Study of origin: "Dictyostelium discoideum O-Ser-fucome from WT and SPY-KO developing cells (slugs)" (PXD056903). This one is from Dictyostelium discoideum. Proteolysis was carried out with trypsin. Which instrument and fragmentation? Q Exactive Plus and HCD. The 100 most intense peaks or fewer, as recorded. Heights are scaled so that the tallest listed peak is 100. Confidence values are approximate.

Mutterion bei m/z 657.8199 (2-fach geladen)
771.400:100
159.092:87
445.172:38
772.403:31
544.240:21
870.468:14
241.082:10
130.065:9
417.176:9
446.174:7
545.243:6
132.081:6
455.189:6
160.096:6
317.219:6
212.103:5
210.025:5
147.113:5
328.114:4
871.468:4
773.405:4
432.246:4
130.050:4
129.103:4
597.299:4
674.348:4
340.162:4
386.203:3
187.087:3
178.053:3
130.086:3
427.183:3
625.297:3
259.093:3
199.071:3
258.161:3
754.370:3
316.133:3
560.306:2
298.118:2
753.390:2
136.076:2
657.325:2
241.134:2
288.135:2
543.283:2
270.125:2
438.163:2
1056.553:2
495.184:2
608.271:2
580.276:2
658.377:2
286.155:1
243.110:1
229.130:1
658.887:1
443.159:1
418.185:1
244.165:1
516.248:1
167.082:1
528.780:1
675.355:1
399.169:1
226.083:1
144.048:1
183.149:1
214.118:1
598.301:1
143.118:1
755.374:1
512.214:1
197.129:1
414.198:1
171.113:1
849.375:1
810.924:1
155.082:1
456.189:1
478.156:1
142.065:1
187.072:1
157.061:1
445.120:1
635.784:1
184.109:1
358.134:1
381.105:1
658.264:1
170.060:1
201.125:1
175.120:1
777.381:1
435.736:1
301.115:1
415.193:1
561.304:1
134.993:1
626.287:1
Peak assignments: 129.103 -> y1-H2O, 130.050 -> b1, 130.086 -> y1-NH3, 143.118 -> int GL-CO, 147.113 -> y1, 159.092 -> imm. W, 160.096 -> imm. W iso1, 171.113 -> int GL, 184.109 -> int PN-CO, 197.129 -> int VP, 212.103 -> int PN, 241.082 -> b2-H2O, 243.110 -> int NQ, 258.161 -> int WV-CO, 259.093 -> b2, 286.155 -> int WV, 301.115 -> int QDG, 317.219 -> y3, 340.162 -> int PNQ, 358.134 -> int NQD, 386.203 -> y7++, 414.198 -> int QDGL, 417.176 -> a3, 432.246 -> y4, 435.736 -> y8++, 445.172 -> b3, 446.174 -> b3 iso1, 455.189 -> int PNQD, 456.189 -> int PNQD iso1, 512.214 -> int PNQDG, 516.248 -> a4, 528.780 -> y9++, 543.283 -> y5-NH3, 544.240 -> b4, 545.243 -> b4 iso1, 560.306 -> y5, 561.304 -> y5 iso1, 625.297 -> int PNQDGL, 674.348 -> y6, 675.355 -> y6 iso1, 753.390 -> y7-H2O, 754.370 -> y7-NH3, 755.374 -> y7-NH3 iso1, 771.400 -> y7, 772.403 -> y7 iso1, 773.405 -> y7 iso2, 870.468 -> y8, 871.468 -> y8 iso1, 1056.553 -> y9
Matches: {"[+42.0106]-SEWVPNQDGLK": "99%"}
Elemental formula: C58H87N15O20
Share of listed intensity explained: 83%
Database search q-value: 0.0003
From protein: Transportin (tnpo, Q55CQ7)
Position in protein: 2-12
Protein's organism: Dictyostelium discoideum
Precursor neutral mass: 1313.625 Da
Order not fixed by the main ion series: G9-L10